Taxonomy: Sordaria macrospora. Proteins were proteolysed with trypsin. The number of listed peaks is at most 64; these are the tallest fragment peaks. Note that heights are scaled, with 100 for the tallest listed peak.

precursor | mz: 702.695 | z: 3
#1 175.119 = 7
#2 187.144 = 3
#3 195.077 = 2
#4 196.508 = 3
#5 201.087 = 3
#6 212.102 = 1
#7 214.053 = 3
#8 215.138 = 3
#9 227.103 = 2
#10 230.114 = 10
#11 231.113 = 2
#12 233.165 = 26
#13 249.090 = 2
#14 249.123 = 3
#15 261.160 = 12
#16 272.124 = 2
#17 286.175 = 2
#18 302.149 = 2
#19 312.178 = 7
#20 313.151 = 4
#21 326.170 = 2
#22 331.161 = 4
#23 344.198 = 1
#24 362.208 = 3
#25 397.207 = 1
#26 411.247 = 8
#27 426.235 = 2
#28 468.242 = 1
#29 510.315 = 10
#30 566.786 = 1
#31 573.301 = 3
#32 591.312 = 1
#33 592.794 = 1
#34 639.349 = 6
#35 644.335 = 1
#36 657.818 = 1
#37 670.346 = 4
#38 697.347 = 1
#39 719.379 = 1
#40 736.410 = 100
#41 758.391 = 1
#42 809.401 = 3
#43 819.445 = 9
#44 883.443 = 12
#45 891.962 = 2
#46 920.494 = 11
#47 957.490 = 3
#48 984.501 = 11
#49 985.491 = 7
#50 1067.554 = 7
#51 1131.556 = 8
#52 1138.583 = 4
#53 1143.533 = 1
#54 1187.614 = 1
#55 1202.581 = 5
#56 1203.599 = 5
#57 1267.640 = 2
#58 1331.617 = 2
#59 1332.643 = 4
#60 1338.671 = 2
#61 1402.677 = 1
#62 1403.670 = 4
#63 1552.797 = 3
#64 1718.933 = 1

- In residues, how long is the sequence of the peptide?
  Its length is 18 residues.

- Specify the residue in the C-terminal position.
  The residue is arginine (R).

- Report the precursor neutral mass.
  A neutral mass of 2105.063 Da follows from (m/z − 1.00728) × 3.

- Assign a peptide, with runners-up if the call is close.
  LFTQTLAEAFTM[Oxidation]PEVVHR
Certainty: almost certain, 99%
Next best: -

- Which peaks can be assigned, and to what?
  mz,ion
175.119,y(1)
187.144,internal TL-CO
201.087,internal AE
212.102,internal TQ-H2O
215.138,internal TL
227.103,internal PE
230.114,internal TQ
231.113,internal FT-H2O
233.165,a(2)
249.090,internal TM[Oxidation]
249.123,internal FT
261.160,b(2)
272.124,internal AEA
286.175,internal TLA
312.178,y(2)
313.151,internal TQT-H2O
326.170,internal PEV
331.161,internal TQT
344.198,b(3)-H2O
362.208,b(3)
411.247,y(3)
510.315,y(4)
573.301,b(5)-H2O
591.312,b(5)
592.794,y(10)-H2O++
639.349,y(5)
657.818,y(11)-NH3++
719.379,y(6)-NH3
736.410,y(6)
758.391,y(13)++
819.445,y(7)-CH4SO
883.443,y(7)
920.494,y(8)-CH4SO
984.501,y(8)
1131.556,y(9)
1267.640,y(11)-CH4SO
1402.677,y(12)

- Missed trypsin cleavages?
  Missed sites: 0.

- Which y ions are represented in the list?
  y1, y2, y3, y4, y5, y6, y7, y8, y9, y12 and y13.